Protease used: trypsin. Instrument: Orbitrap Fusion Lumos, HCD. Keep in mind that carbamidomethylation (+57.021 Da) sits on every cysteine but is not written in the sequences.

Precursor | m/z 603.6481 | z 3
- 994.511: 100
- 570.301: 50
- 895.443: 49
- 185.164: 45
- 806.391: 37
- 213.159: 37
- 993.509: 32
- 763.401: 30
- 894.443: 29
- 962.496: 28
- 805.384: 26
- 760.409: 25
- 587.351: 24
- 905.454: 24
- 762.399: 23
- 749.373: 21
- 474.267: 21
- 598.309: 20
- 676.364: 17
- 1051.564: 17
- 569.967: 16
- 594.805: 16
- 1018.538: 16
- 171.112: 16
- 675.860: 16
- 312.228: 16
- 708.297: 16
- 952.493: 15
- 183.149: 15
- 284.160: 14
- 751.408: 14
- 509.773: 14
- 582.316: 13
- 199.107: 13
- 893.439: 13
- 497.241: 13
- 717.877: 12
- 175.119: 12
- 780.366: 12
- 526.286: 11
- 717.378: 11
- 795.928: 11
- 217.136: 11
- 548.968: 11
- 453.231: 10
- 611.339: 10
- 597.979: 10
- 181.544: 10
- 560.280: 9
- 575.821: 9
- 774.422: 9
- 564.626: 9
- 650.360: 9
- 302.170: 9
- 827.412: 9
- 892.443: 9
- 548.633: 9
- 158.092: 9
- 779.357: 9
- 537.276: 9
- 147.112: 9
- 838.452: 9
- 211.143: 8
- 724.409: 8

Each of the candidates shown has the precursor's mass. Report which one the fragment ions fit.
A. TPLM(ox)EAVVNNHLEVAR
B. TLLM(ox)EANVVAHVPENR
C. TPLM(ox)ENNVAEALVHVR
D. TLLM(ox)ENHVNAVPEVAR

A: TPLM(ox)EAVVNNHLEVAR.

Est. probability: 99%
Assigned peaks:
  175.119 y1
  474.267 y4
  587.351 y5
  724.409 y6
  838.452 y7
  952.493 y8
  1051.564 y9
  526.286 y9^2+
  575.821 y10^2+
  611.339 y11^2+
  675.860 y12^2+
  749.373 y13^2+
  569.967 y15^3+
  199.107 b2
  158.092 y1-NH3
  717.378 y13-CH4SO^2+
  171.112 a2
  582.316 parent-CH4SO^3+
  597.979 parent-NH3^3+
  598.309 parent-NH3^3+ 13C
  676.364 y12^2+ 13C
  717.877 y13-CH4SO^2+ 13C